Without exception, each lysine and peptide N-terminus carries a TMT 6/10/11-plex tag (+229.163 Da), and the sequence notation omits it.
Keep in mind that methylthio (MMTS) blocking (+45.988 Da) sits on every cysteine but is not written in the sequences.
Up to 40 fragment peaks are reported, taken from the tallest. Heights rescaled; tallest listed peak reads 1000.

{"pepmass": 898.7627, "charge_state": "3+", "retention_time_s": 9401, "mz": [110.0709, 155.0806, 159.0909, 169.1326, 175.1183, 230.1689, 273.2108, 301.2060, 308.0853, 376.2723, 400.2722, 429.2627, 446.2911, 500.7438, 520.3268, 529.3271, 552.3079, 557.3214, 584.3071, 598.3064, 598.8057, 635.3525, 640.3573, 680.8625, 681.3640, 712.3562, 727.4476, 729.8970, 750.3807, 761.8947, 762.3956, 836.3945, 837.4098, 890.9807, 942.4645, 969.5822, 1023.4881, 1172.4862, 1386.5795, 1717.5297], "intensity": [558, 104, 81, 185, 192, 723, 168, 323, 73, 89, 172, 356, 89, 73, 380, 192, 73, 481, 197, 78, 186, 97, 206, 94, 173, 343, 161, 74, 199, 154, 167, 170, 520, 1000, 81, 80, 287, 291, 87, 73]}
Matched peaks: y1 +K = 376.2723; y3 +GS = 520.3268; y4 +D = 635.3525; y5 +D = 750.3807; y6 +S = 837.4098; y7 +W = 1023.4881; y8 +C = 1172.4862; y10 +DV = 1386.5795; b1 +A = 301.2060; b2 +Q = 429.2627; b3 +Q = 557.3214; b6 +M[Oxidation]HT = 942.4645; b9^2 +GPV = 598.3064; b11^2 +LD = 712.3562; b12^2 +V = 761.8947; b13^2 +C = 836.3945; b4-CH4SO = 640.3573; a1 = 273.2108; a3 = 529.3271; internal-GP = 155.0806; Imm-H = 110.0709; Imm-W = 159.0909; intact tag = 230.1689; b12^2 iso1 = 762.3956
Plausible peptides:
1) AQQM[Oxidation]HTGPVLDVCWSDDGSK	confident
Modified residues: oxidation on M4
Calculated mass: 2693.2653 Da
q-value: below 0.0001
Neutral mass: 2693.266 Da

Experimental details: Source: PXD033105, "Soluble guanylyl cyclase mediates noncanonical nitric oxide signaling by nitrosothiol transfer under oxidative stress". Species in the dataset: Mus musculus and Rattus norvegicus. The peptides come from proteins digested with trypsin. Instrument = Q Exactive HF.